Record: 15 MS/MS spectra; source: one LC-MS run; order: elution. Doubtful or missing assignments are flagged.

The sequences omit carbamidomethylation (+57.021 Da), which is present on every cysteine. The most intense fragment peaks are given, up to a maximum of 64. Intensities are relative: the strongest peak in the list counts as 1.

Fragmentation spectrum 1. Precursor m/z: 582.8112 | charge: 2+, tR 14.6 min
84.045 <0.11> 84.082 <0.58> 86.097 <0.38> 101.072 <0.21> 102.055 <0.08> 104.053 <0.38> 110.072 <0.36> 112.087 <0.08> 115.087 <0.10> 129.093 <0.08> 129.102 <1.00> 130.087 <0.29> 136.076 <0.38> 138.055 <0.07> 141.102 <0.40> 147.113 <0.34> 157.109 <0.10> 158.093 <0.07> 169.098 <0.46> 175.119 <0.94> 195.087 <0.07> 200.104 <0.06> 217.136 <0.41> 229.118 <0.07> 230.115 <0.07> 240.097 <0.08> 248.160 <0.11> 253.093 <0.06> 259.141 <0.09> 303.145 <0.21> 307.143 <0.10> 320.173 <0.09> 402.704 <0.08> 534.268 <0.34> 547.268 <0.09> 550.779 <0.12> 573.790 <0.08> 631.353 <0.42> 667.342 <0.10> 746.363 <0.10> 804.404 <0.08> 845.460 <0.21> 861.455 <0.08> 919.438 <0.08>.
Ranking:
#1 YRVDQVQTR (50%)
#2 anything else (50%)
Peak assignments: 84.045 = imm. Q-NH3 | 101.072 = imm. Q | 112.087 = imm. R-NH3 | 136.076 = imm. Y | 157.109 = y_1-H2O | 158.093 = y_1-NH3 | 175.119 = y_1 | 259.141 = y_2-NH3 | 303.145 = b_2-NH3 | 320.173 = b_2 | 534.268 = b_4 | 631.353 = y_5 | 845.460 = y_7

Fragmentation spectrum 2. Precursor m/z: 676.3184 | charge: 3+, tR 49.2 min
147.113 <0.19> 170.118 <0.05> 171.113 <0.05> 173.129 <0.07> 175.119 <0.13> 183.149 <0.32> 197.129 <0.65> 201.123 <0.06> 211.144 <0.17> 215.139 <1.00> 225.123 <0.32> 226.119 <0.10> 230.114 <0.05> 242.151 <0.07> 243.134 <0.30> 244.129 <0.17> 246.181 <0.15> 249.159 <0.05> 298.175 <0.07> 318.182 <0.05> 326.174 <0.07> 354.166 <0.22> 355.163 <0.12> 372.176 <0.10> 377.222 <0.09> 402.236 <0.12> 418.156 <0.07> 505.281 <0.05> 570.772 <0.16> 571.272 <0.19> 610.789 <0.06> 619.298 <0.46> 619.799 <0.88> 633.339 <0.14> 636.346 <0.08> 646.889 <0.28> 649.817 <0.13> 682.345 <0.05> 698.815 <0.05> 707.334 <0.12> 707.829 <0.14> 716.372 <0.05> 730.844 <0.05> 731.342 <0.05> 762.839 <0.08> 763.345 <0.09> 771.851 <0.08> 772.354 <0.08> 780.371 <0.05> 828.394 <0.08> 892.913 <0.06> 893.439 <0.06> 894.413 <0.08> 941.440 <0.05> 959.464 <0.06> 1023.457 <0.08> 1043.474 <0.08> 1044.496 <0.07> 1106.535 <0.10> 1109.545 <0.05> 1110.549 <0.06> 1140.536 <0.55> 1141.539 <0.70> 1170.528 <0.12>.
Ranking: not identified

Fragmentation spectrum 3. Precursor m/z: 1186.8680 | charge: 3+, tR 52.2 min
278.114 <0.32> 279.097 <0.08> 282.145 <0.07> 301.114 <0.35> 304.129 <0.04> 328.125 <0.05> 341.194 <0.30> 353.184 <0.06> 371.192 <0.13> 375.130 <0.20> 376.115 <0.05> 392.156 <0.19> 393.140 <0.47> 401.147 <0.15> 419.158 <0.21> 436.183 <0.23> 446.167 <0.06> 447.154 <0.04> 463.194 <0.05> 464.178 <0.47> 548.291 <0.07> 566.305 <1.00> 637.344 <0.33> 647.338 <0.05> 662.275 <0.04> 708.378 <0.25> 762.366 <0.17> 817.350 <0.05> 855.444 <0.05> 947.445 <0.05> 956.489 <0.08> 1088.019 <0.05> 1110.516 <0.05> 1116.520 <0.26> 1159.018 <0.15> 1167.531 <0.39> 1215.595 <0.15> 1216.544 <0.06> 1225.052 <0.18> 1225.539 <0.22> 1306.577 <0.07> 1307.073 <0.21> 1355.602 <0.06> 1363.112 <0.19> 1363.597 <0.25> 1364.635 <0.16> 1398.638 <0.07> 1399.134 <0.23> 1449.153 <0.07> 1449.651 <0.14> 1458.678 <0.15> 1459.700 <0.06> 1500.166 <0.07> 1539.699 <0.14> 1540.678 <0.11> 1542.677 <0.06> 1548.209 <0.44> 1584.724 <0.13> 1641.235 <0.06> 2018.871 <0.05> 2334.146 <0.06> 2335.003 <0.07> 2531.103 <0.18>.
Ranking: no peptide assigned

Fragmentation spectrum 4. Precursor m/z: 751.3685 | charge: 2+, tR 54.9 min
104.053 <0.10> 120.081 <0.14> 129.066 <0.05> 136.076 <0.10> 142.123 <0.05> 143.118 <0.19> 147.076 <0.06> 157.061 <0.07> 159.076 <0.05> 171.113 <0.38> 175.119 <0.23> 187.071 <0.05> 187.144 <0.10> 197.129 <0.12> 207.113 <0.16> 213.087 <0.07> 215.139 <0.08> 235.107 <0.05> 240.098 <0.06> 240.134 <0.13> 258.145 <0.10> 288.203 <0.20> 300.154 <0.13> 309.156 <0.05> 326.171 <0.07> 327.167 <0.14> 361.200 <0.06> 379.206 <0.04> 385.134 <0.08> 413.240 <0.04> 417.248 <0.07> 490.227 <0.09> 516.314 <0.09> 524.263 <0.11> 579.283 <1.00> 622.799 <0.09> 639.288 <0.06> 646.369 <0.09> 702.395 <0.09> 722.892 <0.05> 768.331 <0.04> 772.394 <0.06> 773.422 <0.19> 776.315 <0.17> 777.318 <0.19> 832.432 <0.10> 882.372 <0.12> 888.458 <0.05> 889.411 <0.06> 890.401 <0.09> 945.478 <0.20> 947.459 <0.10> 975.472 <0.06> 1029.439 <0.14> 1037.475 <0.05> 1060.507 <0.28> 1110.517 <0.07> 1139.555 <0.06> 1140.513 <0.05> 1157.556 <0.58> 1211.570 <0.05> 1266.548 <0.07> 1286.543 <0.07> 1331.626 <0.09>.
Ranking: no peptide assigned

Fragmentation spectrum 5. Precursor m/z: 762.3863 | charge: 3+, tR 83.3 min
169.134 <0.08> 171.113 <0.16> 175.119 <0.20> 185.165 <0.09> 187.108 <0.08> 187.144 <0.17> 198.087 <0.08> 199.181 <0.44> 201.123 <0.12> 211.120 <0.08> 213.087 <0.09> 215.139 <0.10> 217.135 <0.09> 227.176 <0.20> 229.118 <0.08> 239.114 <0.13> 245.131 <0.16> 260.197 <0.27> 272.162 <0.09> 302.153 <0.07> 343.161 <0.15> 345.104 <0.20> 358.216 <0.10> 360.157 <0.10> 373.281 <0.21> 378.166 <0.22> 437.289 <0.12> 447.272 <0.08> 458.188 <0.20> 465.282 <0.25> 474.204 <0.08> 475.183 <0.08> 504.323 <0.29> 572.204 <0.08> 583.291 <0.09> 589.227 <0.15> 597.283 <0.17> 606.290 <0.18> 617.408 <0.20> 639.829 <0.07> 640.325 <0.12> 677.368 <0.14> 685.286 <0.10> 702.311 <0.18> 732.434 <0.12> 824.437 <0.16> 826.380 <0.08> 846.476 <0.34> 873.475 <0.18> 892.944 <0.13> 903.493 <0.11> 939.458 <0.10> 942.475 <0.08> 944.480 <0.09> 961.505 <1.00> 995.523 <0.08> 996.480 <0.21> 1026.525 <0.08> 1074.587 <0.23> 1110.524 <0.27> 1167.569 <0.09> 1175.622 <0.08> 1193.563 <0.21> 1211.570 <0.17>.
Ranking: unknown

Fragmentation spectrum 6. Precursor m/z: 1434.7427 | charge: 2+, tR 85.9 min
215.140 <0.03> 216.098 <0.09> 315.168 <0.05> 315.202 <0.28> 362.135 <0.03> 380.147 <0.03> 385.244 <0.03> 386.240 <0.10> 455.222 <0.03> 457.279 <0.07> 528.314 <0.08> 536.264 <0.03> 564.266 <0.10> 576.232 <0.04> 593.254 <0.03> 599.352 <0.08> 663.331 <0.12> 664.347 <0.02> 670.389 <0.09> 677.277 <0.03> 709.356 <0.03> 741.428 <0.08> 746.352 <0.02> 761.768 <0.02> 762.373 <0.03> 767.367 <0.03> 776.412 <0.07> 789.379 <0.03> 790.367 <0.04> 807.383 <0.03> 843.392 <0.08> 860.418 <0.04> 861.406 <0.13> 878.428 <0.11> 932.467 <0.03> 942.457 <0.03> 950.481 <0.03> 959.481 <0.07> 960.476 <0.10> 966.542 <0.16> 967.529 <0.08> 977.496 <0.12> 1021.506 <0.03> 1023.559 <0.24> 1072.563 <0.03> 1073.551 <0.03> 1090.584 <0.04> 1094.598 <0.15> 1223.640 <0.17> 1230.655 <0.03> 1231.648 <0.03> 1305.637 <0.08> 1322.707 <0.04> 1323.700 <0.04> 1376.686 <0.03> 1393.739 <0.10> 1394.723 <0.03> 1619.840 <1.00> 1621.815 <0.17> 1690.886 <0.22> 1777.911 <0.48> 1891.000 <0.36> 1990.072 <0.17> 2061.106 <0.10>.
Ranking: unidentified

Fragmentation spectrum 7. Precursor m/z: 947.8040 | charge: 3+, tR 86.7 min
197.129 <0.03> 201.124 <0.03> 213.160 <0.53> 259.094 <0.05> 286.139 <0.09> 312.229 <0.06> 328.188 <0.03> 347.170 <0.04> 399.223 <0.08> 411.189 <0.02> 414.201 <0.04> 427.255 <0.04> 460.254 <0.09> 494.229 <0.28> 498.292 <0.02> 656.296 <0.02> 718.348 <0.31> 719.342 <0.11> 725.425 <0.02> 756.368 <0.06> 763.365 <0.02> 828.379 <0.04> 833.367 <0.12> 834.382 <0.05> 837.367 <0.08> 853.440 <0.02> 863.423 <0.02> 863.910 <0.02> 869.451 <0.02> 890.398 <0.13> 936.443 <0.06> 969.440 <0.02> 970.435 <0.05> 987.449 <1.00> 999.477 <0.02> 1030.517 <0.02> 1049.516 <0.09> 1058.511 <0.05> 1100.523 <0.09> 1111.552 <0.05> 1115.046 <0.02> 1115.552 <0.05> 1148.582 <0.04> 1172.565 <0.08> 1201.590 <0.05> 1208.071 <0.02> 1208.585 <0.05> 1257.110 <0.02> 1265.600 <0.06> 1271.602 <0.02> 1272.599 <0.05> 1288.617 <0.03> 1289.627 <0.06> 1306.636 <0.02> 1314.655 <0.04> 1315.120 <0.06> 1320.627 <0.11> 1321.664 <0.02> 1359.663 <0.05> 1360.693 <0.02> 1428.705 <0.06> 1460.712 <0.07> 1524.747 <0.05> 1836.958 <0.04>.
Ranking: unknown

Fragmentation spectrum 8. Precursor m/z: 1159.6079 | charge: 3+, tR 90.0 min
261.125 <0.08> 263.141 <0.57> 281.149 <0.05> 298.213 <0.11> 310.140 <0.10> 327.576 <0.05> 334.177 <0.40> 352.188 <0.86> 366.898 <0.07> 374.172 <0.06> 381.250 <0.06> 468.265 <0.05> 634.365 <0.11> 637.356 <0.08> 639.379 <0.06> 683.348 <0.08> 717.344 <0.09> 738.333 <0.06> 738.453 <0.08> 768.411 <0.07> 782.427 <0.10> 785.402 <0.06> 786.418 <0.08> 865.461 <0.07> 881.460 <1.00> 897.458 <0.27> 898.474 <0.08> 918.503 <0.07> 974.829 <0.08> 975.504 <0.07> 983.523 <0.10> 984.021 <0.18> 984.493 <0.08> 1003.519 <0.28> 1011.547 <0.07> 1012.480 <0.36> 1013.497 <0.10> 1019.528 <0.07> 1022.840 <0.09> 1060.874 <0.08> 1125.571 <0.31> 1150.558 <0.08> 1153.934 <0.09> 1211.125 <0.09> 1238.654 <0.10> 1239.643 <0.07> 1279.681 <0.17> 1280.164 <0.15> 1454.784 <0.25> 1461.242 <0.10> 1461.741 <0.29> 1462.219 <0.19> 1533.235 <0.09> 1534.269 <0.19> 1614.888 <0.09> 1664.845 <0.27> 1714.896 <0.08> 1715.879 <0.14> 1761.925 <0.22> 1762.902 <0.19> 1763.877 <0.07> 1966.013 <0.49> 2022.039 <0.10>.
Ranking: none found

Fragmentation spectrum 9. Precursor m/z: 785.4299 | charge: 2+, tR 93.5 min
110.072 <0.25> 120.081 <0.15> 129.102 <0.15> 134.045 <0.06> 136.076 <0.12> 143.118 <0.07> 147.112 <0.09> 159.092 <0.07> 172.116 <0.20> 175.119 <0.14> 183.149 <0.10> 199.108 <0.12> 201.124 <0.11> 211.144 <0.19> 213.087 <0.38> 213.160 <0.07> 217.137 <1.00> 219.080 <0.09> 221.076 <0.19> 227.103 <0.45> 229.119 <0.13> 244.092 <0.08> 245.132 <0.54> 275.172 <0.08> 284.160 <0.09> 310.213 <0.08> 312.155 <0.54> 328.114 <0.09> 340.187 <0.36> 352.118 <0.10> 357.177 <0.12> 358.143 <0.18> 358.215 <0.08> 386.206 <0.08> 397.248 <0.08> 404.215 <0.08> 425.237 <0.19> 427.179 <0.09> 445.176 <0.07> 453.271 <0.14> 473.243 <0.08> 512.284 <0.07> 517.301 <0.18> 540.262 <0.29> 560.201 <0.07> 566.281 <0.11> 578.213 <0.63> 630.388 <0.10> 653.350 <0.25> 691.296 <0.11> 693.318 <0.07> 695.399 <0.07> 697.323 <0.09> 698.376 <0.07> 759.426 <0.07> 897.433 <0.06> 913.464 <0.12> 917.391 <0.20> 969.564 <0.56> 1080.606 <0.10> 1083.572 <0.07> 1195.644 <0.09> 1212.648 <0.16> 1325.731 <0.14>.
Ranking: none found

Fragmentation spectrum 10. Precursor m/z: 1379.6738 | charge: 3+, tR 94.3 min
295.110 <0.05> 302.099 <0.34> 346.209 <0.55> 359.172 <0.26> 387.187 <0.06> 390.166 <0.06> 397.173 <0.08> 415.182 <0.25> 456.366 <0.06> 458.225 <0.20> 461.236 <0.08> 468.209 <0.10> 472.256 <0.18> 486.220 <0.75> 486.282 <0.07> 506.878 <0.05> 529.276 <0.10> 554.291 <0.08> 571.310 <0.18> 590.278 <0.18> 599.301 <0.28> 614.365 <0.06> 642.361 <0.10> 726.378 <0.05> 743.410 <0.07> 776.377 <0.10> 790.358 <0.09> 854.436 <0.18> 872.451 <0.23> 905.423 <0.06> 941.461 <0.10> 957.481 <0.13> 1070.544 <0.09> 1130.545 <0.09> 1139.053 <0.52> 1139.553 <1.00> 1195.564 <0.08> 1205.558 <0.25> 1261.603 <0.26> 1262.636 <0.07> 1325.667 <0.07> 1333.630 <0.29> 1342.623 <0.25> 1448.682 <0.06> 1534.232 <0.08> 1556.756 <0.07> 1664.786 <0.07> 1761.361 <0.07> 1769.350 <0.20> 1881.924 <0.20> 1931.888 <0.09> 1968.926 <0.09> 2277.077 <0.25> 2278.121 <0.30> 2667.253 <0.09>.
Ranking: no confident match

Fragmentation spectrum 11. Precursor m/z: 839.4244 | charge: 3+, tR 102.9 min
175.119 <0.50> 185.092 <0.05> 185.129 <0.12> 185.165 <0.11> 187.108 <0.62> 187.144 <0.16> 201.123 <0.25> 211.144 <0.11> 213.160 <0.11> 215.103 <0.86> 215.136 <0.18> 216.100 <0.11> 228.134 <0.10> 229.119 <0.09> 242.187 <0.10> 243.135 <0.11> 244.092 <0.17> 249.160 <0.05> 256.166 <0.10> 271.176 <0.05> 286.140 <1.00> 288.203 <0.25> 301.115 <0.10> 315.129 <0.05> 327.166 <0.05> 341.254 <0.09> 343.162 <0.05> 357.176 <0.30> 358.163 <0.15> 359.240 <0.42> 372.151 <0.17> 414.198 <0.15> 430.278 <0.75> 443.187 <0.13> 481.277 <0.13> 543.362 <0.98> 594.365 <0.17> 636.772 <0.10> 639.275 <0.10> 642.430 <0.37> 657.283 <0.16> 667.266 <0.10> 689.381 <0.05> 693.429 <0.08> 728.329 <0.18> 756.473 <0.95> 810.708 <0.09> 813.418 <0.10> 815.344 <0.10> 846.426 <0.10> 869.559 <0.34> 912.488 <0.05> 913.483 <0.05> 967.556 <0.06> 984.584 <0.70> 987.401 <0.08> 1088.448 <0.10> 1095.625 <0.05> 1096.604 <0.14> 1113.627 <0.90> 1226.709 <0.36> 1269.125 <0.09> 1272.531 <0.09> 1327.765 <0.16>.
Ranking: no confident match

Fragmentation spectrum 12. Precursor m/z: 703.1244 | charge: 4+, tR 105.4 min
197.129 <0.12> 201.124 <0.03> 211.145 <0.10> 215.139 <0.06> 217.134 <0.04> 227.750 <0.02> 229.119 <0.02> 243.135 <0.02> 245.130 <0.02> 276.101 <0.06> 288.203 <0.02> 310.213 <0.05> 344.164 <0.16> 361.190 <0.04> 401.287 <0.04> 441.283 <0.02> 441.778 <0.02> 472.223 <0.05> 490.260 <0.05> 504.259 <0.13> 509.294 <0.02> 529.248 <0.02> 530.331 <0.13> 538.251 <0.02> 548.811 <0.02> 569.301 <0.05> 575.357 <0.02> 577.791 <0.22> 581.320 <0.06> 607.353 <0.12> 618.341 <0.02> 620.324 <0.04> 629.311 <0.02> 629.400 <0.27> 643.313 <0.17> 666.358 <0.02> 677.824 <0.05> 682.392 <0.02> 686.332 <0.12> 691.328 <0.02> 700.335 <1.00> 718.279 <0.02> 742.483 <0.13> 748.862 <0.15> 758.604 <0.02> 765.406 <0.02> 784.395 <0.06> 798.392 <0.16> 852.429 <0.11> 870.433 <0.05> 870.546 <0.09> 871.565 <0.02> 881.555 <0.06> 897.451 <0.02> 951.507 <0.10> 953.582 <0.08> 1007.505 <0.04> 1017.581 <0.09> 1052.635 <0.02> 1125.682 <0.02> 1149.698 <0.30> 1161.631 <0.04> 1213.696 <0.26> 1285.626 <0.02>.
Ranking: unassigned

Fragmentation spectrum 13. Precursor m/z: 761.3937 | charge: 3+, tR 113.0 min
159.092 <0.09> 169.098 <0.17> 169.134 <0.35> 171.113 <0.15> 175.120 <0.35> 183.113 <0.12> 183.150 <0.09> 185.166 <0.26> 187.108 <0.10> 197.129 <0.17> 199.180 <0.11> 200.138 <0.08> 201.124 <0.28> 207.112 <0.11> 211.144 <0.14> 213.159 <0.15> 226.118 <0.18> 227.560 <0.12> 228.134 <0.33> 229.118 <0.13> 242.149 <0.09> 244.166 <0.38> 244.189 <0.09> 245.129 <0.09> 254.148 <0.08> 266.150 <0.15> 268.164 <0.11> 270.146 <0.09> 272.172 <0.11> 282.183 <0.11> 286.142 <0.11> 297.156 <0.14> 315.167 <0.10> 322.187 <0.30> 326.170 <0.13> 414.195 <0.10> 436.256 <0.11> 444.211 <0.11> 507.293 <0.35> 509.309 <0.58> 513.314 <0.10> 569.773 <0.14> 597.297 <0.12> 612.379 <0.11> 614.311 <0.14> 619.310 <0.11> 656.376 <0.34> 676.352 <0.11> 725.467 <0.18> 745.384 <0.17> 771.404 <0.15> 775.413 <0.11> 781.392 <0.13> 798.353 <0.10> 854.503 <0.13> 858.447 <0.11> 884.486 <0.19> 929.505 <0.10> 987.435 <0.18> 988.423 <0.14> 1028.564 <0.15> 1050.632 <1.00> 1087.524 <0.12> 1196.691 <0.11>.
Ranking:
#1 GSQVHFMAEVQALLDFPPAPK (90%)
Modified residues: none
Peak assignments: 244.166 = y_2 | 509.309 = y_5 | 656.376 = y_6 | 771.404 = y_7 | 884.486 = y_8 | 987.435 = b_9

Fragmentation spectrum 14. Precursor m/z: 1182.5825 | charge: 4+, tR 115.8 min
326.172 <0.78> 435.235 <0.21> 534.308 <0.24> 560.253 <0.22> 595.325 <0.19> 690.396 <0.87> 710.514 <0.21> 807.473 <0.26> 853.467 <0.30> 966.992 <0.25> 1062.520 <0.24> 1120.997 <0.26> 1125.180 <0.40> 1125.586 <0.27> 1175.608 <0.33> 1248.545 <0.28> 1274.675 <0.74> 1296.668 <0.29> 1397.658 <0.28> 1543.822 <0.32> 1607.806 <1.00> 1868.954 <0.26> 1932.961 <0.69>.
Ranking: none found

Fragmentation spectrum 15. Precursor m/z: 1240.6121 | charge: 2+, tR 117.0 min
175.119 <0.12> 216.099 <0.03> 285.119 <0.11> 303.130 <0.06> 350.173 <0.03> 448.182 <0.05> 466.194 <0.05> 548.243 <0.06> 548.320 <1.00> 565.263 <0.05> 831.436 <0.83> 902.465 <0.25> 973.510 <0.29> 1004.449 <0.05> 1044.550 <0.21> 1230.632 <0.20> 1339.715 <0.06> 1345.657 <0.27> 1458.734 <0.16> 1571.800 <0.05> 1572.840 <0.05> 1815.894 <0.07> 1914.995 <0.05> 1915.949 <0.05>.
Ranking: none found

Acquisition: Sample origin: Myxococcus xanthus DK 1622. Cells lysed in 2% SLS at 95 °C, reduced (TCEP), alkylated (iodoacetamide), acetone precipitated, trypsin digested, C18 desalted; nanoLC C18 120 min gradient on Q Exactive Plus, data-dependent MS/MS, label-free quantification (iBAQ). Conditions of this sample: strain: DK1622 derivative. The enzyme used for digestion was trypsin.